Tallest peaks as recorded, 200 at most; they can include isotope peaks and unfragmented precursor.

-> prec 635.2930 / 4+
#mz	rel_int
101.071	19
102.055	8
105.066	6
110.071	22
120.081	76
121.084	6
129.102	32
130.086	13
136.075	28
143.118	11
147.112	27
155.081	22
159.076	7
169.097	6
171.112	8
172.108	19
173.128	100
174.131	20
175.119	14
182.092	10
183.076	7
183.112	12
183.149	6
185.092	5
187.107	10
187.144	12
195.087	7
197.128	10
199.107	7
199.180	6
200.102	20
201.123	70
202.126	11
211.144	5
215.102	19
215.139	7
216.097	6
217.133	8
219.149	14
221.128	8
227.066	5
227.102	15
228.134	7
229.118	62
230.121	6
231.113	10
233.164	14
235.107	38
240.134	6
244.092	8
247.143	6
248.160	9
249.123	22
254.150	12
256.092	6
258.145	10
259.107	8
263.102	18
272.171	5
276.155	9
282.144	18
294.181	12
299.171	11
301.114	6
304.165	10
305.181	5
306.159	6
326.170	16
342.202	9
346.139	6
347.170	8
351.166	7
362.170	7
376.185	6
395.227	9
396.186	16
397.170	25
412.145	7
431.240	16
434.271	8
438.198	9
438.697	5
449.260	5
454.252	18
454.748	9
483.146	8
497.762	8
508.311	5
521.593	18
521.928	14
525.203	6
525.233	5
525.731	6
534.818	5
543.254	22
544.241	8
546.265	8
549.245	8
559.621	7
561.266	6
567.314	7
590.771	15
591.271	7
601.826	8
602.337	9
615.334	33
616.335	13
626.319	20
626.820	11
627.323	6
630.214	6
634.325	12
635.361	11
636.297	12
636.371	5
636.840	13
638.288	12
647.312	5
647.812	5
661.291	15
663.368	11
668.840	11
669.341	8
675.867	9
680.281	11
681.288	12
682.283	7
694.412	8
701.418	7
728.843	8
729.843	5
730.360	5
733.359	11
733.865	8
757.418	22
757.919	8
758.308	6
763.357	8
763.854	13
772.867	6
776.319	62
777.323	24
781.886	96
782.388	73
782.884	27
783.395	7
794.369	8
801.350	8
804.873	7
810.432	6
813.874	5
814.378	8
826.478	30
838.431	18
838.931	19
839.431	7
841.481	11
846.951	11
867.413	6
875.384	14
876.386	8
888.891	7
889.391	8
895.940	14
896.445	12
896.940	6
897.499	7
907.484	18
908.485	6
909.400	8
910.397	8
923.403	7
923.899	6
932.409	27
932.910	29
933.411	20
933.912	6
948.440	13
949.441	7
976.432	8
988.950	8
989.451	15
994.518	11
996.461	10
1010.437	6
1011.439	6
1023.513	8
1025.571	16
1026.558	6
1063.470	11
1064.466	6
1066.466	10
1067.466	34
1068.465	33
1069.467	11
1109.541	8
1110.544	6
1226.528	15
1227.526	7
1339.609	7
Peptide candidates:
1. QAVDFLSNEGHIYSTVDDDHFK selected as M+1: 90%
Modified residues: none; Monoisotopic mass: 2536.1506 Da; Backbone bonds with an ion: 16 of 21; Order not shown by the fragments: Q1-A2, D4-F5, N8-H11
Labelled peaks: 101.071: a1+; 102.055: imm. E; 110.071: imm. H; 120.081: imm. F; 121.084: imm. F isotope; 129.102: y1-H2O+; 130.086: y1-NH3+; 136.075: imm. Y; 147.112: y1+; 172.108: a2+; 182.092: b2-H2O+; 183.076: b2-NH3+; 200.102: b2+; 282.144: b3-NH3+; 294.181: y2+; 299.171: b3+; 301.114: internal NEG; 362.170: internal VDF; 376.185: internal DFL; 396.186: b4-H2O+; 397.170: b4-NH3+; 431.240: y3+; 438.198: y7++; 438.697: y7++ isotope; 483.146: internal DDDH; 543.254: b5-H2O+; 544.241: b5-NH3+; 546.265: y4+; 561.266: b5+; 590.771: b11-H2O++; 591.271: b11-H2O++ isotope; 647.312: b12-H2O++; 647.812: b12-H2O++ isotope; 661.291: y5+; 728.843: b13-H2O++; 758.308: y6-H2O+; 776.319: y6+; 777.323: y6+ isotope; 875.384: y7+; 876.386: y7+ isotope; 888.891: y15++; 889.391: y15++ isotope; 923.403: y16-H2O++; 923.899: y16-H2O++ isotope; 932.409: y16++; 932.910: y16++ isotope; 933.411: y16++ 2nd isotope; 933.912: y16++ 3rd isotope; 976.432: y8+; 988.950: y17++; 989.451: y17++ isotope; 1063.470: y9+; 1064.466: y9+ isotope; 1226.528: y10+; 1227.526: y10+ isotope; 1339.609: y11+

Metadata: Sample from Homo sapiens. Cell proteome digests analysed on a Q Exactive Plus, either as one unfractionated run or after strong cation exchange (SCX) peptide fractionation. Sample conditions: method: strong cation exchange fractionation; extract: strong cation exchange peptide fraction; fraction: SCX fraction 4. Proteins were proteolysed with trypsin. The method of fragmentation was HCD.